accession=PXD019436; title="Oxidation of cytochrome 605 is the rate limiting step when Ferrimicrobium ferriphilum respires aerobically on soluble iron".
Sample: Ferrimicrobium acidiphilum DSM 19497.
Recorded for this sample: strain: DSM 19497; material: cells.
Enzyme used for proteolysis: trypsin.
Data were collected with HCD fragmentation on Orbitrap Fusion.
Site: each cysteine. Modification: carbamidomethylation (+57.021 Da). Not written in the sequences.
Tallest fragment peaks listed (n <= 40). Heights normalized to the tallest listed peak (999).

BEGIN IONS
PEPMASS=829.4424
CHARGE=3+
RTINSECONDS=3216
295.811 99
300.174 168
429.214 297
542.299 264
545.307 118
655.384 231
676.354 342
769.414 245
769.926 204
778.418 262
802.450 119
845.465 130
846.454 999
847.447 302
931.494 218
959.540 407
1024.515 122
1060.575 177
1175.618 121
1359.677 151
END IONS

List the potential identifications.
IWELLFEPVNANTLGLMAQ(deam)AVR
Reliability: strong, 95%

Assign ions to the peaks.
300.174 [b2], 429.214 [b3], 542.299 [b4], 545.307 [y5], 655.384 [b5], 676.354 [y6], 769.414 [y15-H2O++], 778.418 [y15++], 802.450 [b6], 846.454 [y8], 931.494 [b7], 959.540 [y9], 1060.575 [y10]

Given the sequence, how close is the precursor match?
That is an error of +0.6 ppm, since the calculated m/z is 829.4419.

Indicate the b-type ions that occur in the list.
b2, b3, b4, b5, b6 and b7.

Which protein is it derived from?
25-like lysozyme (FEAC_09180, A0A0D8FVT8), residues 84 to 105.

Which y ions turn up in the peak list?
y5, y6, y8, y9, y10 and y15.